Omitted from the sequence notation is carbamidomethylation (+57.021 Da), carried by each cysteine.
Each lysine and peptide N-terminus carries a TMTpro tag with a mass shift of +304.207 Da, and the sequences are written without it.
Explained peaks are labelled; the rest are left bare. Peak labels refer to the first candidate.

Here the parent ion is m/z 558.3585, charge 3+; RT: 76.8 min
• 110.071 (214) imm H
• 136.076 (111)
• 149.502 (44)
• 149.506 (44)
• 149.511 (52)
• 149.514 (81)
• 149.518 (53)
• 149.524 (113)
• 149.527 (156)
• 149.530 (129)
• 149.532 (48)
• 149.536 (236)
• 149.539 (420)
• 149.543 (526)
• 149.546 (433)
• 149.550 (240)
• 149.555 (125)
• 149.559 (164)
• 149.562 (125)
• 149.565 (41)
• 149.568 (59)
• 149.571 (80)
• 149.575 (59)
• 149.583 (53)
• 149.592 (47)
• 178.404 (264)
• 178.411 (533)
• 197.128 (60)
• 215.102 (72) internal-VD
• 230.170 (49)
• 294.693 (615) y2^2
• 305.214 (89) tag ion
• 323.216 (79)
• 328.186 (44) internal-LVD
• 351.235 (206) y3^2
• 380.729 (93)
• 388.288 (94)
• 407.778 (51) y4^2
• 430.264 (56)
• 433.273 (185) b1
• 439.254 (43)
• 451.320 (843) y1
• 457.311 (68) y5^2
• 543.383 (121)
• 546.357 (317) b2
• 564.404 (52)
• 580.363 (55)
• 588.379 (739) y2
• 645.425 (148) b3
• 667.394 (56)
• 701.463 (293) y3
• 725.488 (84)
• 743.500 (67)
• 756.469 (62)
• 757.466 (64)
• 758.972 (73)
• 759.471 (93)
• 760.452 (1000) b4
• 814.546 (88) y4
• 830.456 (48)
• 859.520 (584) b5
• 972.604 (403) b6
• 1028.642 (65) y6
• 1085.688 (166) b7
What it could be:
* QLVDVLLHK | confident, 99%
Formula: C65[13C]14H135N15[15N]4O19
Calculated mass: 1672.0533 Da
Error: +0.2 ppm
Taxon: Homo sapiens
Peptide ends: one end was not made by the enzyme

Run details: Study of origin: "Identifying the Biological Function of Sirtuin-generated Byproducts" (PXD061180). The specimen is from Homo sapiens. Recorded for this sample: strain: HCT116; material: cell lysate; extract: soluble fraction after 48-58 °C heat gradient; multiplexed treatments: water control, O-acetyl-ADP-ribose, ADP-ribose, nicotinamide, NAD, AMP (1 mM each). Cleavage enzyme: trypsin. Recorded with HCD fragmentation (instrument: Orbitrap Fusion Lumos).